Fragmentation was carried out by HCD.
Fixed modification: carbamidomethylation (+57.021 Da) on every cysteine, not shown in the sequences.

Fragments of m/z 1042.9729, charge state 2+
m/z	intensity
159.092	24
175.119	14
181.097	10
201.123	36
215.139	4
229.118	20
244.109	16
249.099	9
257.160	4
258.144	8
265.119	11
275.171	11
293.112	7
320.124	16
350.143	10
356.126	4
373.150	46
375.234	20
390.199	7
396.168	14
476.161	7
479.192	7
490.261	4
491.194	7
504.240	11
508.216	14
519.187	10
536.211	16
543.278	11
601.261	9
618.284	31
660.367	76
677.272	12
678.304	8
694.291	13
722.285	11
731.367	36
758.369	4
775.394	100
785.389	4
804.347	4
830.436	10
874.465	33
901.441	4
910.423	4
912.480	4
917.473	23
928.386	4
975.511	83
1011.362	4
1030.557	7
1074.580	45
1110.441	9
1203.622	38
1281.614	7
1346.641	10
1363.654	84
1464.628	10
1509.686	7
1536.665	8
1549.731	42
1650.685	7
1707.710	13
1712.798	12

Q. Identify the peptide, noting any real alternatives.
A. WGEYWCEVTVN[+0.9840]GLDTVR (99%)

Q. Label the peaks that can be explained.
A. immonium W = 159.092 | y1 = 175.119 | internal VT = 201.123 | internal EV = 229.118 | b2 = 244.109 | y2-NH3 = 257.160 | internal EY-CO = 265.119 | internal EY = 293.112 | b3 = 373.150 | y3 = 375.234 | internal WCE = 476.161 | internal EYW = 479.192 | y4 = 490.261 | a4 = 508.216 | b4 = 536.211 | y6 = 660.367 | b5 = 722.285 | y7-NH3 = 758.369 | y7 = 775.394 | y8 = 874.465 | y9 = 975.511 | b7 = 1011.362 | y10 = 1074.580 | b8 = 1110.441 | y11 = 1203.622 | y12-NH3 = 1346.641 | y12 = 1363.654 | y13 = 1549.731 | y14 = 1712.798

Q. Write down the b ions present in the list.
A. b2, b3, b4, b5, b7 and b8.

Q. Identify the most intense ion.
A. m/z 775.394 = y7; the last 7 residues (NGLDTVR), charge 1+.

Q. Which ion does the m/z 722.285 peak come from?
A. Ion: b5. m/z: 722.285. Corresponds to the first 5 residues (WGEYW), charge 1+.